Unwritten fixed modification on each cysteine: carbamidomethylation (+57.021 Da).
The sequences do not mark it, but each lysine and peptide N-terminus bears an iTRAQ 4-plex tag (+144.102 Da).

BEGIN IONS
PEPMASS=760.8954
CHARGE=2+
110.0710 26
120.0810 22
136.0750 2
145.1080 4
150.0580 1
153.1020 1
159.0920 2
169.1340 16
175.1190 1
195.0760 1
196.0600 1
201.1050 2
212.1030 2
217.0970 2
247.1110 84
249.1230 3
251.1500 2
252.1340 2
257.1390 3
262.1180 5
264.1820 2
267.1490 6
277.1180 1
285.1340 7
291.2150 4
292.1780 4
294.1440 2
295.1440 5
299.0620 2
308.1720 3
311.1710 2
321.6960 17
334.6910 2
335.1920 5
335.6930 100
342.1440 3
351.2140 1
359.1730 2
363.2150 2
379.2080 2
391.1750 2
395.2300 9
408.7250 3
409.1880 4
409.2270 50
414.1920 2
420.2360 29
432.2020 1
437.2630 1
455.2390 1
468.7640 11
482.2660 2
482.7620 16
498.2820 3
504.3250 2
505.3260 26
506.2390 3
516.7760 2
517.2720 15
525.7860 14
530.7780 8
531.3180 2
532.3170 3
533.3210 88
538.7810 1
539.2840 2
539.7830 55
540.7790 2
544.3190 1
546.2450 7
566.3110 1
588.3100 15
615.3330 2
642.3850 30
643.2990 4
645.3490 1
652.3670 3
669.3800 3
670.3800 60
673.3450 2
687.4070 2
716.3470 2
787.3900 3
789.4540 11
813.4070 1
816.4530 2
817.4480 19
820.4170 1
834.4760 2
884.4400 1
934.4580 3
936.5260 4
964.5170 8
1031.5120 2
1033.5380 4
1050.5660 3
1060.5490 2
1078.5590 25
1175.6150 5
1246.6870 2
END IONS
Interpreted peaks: 150.0580 -> y1, 247.1110 -> y2, 292.1780 -> b1, 363.2150 -> b2, 420.2360 -> b3, 533.3210 -> b4, 670.3800 -> b5, 817.4480 -> b6, 409.2270 -> b6^2+, 964.5170 -> b7, 482.7620 -> b7^2+, 1078.5590 -> b8, 539.7830 -> b8^2+, 1175.6150 -> b9, 588.3100 -> b9^2+, 652.3670 -> b5-18, 1060.5490 -> b8-18, 530.7780 -> b8-18^2+, 264.1820 -> a1, 505.3260 -> a4, 642.3850 -> a5, 789.4540 -> a6, 936.5260 -> a7, 1050.5660 -> a8, 212.1030 -> internal NP, 251.1500 -> internal LH, 257.1390 -> internal HF-28, 262.1180 -> internal FN, 267.1490 -> internal FF-28, 285.1340 -> internal HF, 295.1440 -> internal FF, 308.1720 -> internal GLH, 311.1710 -> internal NPV, 359.1730 -> internal FNP, 379.2080 -> internal AGLH, 409.1880 -> internal FFN, 432.2020 -> internal HFF, 455.2390 -> internal GLHF, 506.2390 -> internal FFNP, 546.2450 -> internal HFFN, 110.0710 -> imm. H, 120.0810 -> imm. F, 145.1080 -> whole tag
Call: FAGLHFFNPVPM
Reliability: 99%
Molecular formula: C72[13C]3H105N16[15N]O15S; Theoretical neutral mass: 1519.7768 Da; Error: -0.3 ppm; Intensity explained: 70%; Backbone bonds with an ion: 11 of 11; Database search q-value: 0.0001; Source protein: Hydroxyacyl-coenzyme A dehydrogenase, mitochondrial (Hadh, Q61425); Species: Mus musculus; Measured neutral mass: 1519.776 Da; Cleavage: one end was not made by the enzyme; Order taken from the database: none

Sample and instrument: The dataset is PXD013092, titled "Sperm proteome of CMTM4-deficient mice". Taxon: Mus musculus. The sample: material: sperm; itraq mix: Cmtm4 knockout and wild type. Digestion: trypsin. Recorded on Q Exactive.